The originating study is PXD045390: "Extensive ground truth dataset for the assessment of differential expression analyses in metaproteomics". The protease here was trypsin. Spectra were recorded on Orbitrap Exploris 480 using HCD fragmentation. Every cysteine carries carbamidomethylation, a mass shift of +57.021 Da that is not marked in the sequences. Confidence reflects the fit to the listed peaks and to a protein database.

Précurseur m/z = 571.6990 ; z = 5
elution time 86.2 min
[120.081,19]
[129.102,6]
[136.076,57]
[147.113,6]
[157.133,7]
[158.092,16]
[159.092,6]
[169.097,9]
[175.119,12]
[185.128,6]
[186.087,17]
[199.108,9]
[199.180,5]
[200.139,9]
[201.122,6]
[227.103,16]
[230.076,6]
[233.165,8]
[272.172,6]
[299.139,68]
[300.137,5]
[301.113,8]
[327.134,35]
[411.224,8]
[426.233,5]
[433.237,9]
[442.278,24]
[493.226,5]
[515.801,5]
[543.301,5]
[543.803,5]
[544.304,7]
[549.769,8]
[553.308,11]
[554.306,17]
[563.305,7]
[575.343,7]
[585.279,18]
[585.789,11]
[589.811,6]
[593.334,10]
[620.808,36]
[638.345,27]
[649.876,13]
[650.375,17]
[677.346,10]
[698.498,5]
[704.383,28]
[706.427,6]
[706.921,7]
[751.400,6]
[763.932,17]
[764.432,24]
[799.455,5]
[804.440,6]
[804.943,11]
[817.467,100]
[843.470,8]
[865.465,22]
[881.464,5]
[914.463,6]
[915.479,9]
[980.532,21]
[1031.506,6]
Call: NVGHEPHVDLAALPEPALEPAHAGSGIR [fairly confident]
Modified residues: none | Formula: C125H196N38O39 | Monoisotopic mass: 2853.4522 Da | Bonds covered: 10 of 27 | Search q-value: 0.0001 | Order not fixed by the main ion series: N1-D9, P14-E15, L18-E19, P20-I27
Ions assigned:
* 158.092 = y1-NH3
* 175.119 = y1
* 411.224 = internal ALPE
* 433.237 = y9^2+
* 493.226 = b9^2+
* 549.769 = b10^2+
* 554.306 = y11^2+
* 585.279 = b11^2+
* 589.811 = y12^2+
* 620.808 = b12^2+
* 638.345 = y13^2+
* 677.346 = b13^2+
* 751.400 = y15^2+
* 865.465 = y9
Probable second peptide in the scan: YYLEDLTVK (2+), giving y1 147.113, b2 327.134, y5 575.343, y6 704.383, y7 817.467, y8 980.532